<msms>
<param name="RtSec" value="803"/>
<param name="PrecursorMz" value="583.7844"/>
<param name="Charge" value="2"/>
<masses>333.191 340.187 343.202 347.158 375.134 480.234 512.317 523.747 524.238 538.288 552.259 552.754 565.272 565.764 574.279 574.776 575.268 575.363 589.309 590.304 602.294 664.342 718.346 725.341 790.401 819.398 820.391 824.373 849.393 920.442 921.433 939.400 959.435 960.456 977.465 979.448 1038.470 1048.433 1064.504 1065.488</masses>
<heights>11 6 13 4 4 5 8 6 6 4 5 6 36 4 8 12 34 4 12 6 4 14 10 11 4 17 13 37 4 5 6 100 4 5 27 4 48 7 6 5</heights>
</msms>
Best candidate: KVDC[Carbamidomethyl]VGGFER
Match confidence: 99%
Also possible: -
Mods: carbamidomethylation on C4 | Calculated mass: 1165.5550 Da | Protein: Uncharacterized protein (MXAN_3383, Q1D6Z3) | Measured neutral mass: 1165.554 Da
Peak annotations: int. VDC[Carbamidomethyl] at 375.134 | y5 at 565.272 | precursor-18^2+ at 574.776 | precursor-17^2+ at 575.268 | b5 at 602.294 | y6 at 664.342 | y7 at 824.373 | y8 at 939.400 | y9 at 1038.470

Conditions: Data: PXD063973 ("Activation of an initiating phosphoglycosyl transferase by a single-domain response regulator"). The biological material was derived from Myxococcus xanthus DK 1622. Recorded for this sample: strain: DK1622 background; material: cells. Protein digestion was performed with trypsin. These are HCD spectra acquired on Orbitrap Exploris 480.